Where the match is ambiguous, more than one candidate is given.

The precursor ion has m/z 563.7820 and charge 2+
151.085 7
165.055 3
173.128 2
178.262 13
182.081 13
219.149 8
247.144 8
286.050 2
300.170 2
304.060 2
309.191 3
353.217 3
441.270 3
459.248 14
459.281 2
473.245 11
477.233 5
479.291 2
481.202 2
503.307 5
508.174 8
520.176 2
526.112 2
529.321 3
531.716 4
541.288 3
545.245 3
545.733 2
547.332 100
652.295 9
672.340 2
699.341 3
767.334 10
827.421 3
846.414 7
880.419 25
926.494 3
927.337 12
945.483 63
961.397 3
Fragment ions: 182.081 (y1); 219.149 (a2); 247.144 (b2); 473.245 (b8^2); 699.341 (b6); 767.334 (y6); 846.414 (b7); 880.419 (y7); 945.483 (b8)
What it could be:
  VFLDSHFVY: 0.99
Elemental formula: C56H75N11O14
Explained intensity: 39%
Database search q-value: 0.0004

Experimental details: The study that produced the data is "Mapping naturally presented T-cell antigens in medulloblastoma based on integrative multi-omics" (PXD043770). Origin (species): Homo sapiens. Conditions of this sample: material: brain tumor tissue; clinical group: medulloblastoma; extract: HLA class I immunoprecipitation (W6/32). Sample preparation did not include digestion with a protease. Spectra were recorded on Orbitrap Fusion Lumos using CID fragmentation.